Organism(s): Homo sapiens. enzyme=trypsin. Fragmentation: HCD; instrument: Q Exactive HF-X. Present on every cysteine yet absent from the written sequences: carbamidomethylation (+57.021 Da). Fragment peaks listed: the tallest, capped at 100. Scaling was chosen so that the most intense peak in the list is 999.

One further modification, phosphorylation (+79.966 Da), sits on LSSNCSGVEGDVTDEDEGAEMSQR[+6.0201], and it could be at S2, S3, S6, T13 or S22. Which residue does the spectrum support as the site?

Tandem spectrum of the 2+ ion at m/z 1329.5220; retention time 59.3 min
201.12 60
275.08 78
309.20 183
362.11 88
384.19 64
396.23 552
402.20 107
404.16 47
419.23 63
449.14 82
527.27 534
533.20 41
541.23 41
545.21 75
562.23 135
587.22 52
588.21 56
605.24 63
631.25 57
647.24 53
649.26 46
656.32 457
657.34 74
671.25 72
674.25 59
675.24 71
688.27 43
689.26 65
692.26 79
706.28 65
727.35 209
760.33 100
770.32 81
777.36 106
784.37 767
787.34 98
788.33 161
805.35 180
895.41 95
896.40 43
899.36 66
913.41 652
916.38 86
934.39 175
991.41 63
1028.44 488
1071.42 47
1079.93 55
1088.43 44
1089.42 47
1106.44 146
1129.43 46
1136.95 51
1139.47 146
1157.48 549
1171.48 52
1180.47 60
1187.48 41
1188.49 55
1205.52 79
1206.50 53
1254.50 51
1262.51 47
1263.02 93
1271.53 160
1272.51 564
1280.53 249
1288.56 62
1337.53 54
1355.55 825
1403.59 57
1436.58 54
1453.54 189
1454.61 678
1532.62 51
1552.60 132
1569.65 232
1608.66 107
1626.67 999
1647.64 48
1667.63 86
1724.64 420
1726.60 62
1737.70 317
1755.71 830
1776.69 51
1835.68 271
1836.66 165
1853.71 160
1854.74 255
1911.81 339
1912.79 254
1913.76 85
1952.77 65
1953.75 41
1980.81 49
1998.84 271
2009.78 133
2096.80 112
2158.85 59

Ion(s) b8 at 805.35, y12 at 1453.54 and y15 at 1724.64: match for T13, no match for S6. Looking at y7 at 784.37, y8 at 913.41 and y11 at 1272.51, the match is with T13, not with S22. The site that agrees with b8 at 805.35, y12 at 1453.54 and y15 at 1724.64 is T13 and not S3. The site is T13, and the peptide is written LSSNCSGVEGDVT[+79.9663]DEDEGAEMSQR[+6.0201].

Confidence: 0.99
Fragment annotation: {"y15-98": 1626.67, "y16-98": 1755.71, "y12-98": 1355.55, "y7": 784.37, "y13-98": 1454.61, "y8": 913.41, "y11": 1272.51, "y3": 396.23, "y10": 1157.48, "y4": 527.27, "y9": 1028.44, "y5": 656.32, "y15": 1724.64, "y18-98": 1911.81, "y19-98": 1998.84, "y16-18": 1835.68, "precursor-98^2+": 1280.53, "y14-98": 1569.65, "y6": 727.35, "y12": 1453.54, "y2": 309.20, "b8": 805.35, "b9": 934.39, "y16-17": 1836.66, "b8-17": 788.33, "b11": 1106.44, "y10-18": 1139.47, "b5": 562.23, "y18": 2009.78, "y13": 1552.60, "y19": 2096.80, "b4": 402.20, "a8": 777.36, "b8-18": 787.34, "y8-18": 895.41, "int(SNC)": 362.11, "y14": 1667.63, "b9-18": 916.38, "int(SSNC)": 449.14, "b12": 1205.52, "int(NC)": 275.08, "b5-17": 545.21, "b7-17": 689.26, "y17": 1952.77, "b7": 706.28, "b4-18": 384.19, "b10": 991.41, "b13-98": 1288.56, "b2": 201.12, "y22-98^2+": 1180.47, "y20-98": 2158.85, "b6-18": 631.25, "y20-98^2+": 1079.93, "b12-17": 1188.49, "y21-98^2+": 1136.95, "b15-98": 1532.62, "y11-18": 1254.50, "b17-98": 1776.69, "b16-98": 1647.64, "int(CSGV)": 404.16, "b11-17": 1089.42, "b6": 649.26, "b11-18": 1088.43, "b7-18": 688.27}